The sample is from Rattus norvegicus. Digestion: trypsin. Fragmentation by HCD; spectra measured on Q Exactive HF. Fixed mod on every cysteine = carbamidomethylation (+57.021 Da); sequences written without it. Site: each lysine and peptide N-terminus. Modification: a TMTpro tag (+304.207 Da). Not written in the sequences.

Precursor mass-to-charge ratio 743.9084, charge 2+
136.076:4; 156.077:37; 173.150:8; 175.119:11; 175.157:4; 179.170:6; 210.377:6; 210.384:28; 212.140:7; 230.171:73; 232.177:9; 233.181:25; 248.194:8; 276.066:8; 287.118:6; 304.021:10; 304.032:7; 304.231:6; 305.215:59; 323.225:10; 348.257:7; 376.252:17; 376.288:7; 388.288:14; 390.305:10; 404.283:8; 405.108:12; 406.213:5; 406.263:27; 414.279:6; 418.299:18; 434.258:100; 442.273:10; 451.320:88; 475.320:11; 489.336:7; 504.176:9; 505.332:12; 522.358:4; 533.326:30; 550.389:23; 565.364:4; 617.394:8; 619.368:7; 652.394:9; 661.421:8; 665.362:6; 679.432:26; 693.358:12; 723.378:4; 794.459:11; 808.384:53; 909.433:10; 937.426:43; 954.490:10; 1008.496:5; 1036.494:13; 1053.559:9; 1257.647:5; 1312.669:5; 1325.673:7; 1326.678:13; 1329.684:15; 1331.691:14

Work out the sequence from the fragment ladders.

Precursor m/z 743.9084, charge 2+, neutral mass 1485.802 Da.

Here is the y series, read from the C-terminus and starting from water plus a proton (19.018):
y1 451.320: +432.302 = K(+304.21)
y2 550.389: +99.069 = V
y3 679.432: +129.043 = E
y4 794.459: +115.027 = D
y5 954.490: +160.031 = C(+57.02)
y6 1053.559: +99.069 = V
MH+ exceeds the last y ion by 433.25, corresponding to E with the terminal +304.21

b series, N-terminal residue first, counted from a proton (1.007):
b1 434.258: +433.251 = E with the terminal +304.21
b2 533.326: +99.068 = V
b3 693.358: +160.032 = C(+57.02)
b4 808.384: +115.026 = D
b5 937.426: +129.042 = E
b6 1036.494: +99.068 = V
End of the b ladder to MH+ - H2O: 432.30 = K(+304.21)

EVCDEVK, calculated mass 1485.799 Da, is the peptide that was matched.

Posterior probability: 99%
Assignments: 276.066 int(CD) | 305.215 tag ion | 405.108 int(CDE) | 406.263 a1 | 434.258 b1 | 451.320 y1 | 504.176 int(VCDE) | 505.332 a2 | 533.326 b2 | 550.389 y2 | 661.421 y3-H2O | 665.362 a3 | 679.432 y3 | 693.358 b3 | 794.459 y4 | 808.384 b4 | 909.433 a5 | 937.426 b5 | 954.490 y5 | 1008.496 a6 | 1036.494 b6 | 1053.559 y6